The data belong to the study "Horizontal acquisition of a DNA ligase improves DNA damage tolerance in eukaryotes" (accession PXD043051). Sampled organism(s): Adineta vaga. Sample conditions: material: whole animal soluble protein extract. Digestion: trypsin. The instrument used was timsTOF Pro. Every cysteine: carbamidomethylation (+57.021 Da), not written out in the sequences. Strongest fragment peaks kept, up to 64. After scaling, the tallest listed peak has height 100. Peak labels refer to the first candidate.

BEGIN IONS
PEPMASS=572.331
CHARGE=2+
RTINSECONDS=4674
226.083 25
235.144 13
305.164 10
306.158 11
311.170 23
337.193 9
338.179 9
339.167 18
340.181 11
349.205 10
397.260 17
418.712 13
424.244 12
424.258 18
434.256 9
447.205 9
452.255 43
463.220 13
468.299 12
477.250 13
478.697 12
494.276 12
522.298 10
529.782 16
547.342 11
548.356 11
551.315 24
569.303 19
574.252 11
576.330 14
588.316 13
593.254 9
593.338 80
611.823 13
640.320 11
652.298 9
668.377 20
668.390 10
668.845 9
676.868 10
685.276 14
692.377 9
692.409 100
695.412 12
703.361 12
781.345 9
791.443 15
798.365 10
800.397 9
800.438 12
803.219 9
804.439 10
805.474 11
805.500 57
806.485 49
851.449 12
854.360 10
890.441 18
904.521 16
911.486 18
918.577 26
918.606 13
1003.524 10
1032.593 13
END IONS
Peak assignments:
* 522.298 = y4
* 593.338 = y5
* 692.409 = y6
* 805.500 = y7
* 918.577 = y8
* 226.083 = b2
* 339.167 = b3
* 452.255 = b4
* 551.315 = b5
* 305.164 = y2-NH3
* 311.170 = a3
* 424.258 = a4
First choice: QD(-18.01)LLVASLFR 0.85 / anything else 0.15
Calculated mass: 1142.6448 Da; Matched intensity: 40%; Neutral mass: 1142.647 Da